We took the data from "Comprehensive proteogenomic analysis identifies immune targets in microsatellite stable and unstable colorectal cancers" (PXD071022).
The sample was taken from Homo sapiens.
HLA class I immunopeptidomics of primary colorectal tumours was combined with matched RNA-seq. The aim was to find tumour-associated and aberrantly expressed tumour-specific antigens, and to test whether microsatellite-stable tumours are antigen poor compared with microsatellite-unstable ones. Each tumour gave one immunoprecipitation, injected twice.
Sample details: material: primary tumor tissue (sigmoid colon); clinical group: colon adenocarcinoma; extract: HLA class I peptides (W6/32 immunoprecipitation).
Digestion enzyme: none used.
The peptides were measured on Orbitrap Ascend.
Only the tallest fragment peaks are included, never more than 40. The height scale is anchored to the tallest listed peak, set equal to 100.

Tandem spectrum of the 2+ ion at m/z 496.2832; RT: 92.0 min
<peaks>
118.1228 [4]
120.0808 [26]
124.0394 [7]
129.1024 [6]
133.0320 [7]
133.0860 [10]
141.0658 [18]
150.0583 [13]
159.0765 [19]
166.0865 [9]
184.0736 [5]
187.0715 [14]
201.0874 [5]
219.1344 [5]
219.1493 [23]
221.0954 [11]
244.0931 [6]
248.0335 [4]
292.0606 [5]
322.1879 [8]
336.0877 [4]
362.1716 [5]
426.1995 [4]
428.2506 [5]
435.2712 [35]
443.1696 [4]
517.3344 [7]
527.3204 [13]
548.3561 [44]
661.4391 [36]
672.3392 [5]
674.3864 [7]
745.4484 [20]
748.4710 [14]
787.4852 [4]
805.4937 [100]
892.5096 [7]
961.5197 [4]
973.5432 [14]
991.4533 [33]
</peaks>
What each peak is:
mz,ion
166.0865,y1
322.1879,y2
435.2712,y3
548.3561,y4
661.4391,y5
748.4710,y6
805.4937,y7
187.0715,b2
244.0931,b3
787.4852,y7-H2O
426.1995,b5-H2O
159.0765,a2
120.0808,imm(F)
Proposed peptides:
1. GEGSLIIRF [secure, 99%]
Mods: none
Elemental formula: C45H74N12O13
Calculated monoisotopic mass: 990.5498 Da
Explained intensity: 56%
Cleavages seen: 7 of 8
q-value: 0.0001
Source protein: Interferon gamma receptor 2 (IFNGR2, P38484)